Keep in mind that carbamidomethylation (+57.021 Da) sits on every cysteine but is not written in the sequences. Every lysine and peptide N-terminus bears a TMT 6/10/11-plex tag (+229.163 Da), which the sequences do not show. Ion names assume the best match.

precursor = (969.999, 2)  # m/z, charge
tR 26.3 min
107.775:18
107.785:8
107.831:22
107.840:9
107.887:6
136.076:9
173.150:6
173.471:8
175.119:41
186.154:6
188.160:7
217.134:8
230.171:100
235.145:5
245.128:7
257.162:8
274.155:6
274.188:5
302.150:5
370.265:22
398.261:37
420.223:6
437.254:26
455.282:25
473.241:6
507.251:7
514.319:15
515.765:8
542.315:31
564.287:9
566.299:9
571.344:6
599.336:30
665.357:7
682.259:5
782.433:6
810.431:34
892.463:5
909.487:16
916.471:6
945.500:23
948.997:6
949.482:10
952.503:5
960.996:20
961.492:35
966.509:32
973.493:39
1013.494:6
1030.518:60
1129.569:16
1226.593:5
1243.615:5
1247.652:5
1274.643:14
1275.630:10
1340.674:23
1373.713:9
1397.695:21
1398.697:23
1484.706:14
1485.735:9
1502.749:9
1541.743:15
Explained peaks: y1+ +R = 175.119 | y2+ +V = 274.188 | y3+ +Y = 437.254 | y4+ +E = 566.299 | y5+ +V = 665.357 | y7+ +PF = 909.487 | y8+ +G = 966.509 | y9+ +Y = 1129.569 | y10+ +N = 1243.615 | y11+ +P = 1340.674 | y12+ +G = 1397.695 | y13+ +S = 1484.706 | y14+ +G = 1541.743 | b2+ +PA = 398.261 | b3+ +G = 455.282 | b4+ +S = 542.315 | b5+ +G = 599.336 | b7+ +PN = 810.431 | b8+ +Y = 973.493 | b9+ +G = 1030.518 | b11+ +PF = 1274.643 | b12+ +V = 1373.713 | b13+ +E = 1502.749 | y2-NH3+ = 257.162 | y3-NH3+ = 420.223 | y7-NH3+ = 892.463 | y8-NH3+ = 949.482 | y10-NH3+ = 1226.593 | b9-NH3+ = 1013.494 | b13-NH3+ = 1485.735 | a2+ = 370.265 | a4+ = 514.319 | a5+ = 571.344 | a7+ = 782.433 | a8+ = 945.500 | prec-H2O++ = 960.996 | prec-NH3++ = 961.492 | PF-CO internal = 217.134 | PF internal = 245.128 | GPF internal = 302.150 | PFVE internal = 473.241 | imm Y = 136.076 | tag ion = 230.171 | y12+ isotope = 1398.697
Suggested sequence: PAGSGPNYGPFVEYVR
Assignment confidence: 99%
Modifications: only the fixed ones
Elemental formula: C87[13C]4H132N21[15N]O25
Theoretical neutral mass: 1937.9839 Da
Bonds covered: 13 of 15
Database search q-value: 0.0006
Organism: Chlamydomonas reinhardtii
Measured neutral mass: 1937.983 Da
Residues whose order the peaks leave open: P1-A2, P10-F11

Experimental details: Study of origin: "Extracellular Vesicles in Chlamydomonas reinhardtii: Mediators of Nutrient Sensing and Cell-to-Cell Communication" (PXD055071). The biological source of the sample is Chlamydomonas reinhardtii. Recorded for this sample: material: extracellular vesicles from culture medium. The protease here was trypsin. Mass spectrometer: Orbitrap Fusion. Fragmentation method: HCD.